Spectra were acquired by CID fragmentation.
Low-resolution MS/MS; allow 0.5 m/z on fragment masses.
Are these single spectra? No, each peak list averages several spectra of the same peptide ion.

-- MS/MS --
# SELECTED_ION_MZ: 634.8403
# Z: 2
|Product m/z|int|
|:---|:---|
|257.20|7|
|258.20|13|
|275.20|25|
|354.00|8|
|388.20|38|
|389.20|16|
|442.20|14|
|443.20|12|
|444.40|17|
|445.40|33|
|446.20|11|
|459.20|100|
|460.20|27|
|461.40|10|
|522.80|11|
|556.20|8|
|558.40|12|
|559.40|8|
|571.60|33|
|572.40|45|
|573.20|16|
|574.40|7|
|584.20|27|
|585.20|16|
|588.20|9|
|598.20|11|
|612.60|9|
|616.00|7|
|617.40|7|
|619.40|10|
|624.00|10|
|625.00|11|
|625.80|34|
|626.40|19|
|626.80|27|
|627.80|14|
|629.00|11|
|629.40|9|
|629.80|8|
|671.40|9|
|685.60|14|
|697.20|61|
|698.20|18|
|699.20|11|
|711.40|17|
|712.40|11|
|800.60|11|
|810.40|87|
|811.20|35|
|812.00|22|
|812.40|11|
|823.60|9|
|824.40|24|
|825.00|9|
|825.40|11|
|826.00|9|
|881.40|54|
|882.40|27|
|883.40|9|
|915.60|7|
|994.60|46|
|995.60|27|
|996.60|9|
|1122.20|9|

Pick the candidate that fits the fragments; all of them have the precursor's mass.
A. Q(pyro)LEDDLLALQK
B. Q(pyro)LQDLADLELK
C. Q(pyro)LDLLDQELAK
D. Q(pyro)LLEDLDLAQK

Result: A, Q(pyro)LEDDLLALQK. Matched b and y ion counts: 15 for A, 5 for B, 4 for C and 7 for D.

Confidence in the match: high, 99%
Explained peaks: {"275.20": "y2", "388.20": "y3", "459.20": "y4", "572.40": "y5", "800.60": "y7", "915.60": "y8", "522.80": "y9++", "354.00": "b3", "584.20": "b5", "697.20": "b6", "810.40": "b7", "881.40": "b8", "994.60": "b9", "257.20": "y2-H2O", "442.20": "y4-NH3", "556.20": "a5", "625.80": "prec-H2O++", "460.20": "y4 iso1", "698.20": "b6 iso1", "882.40": "b8 iso1", "995.60": "b9 iso1"}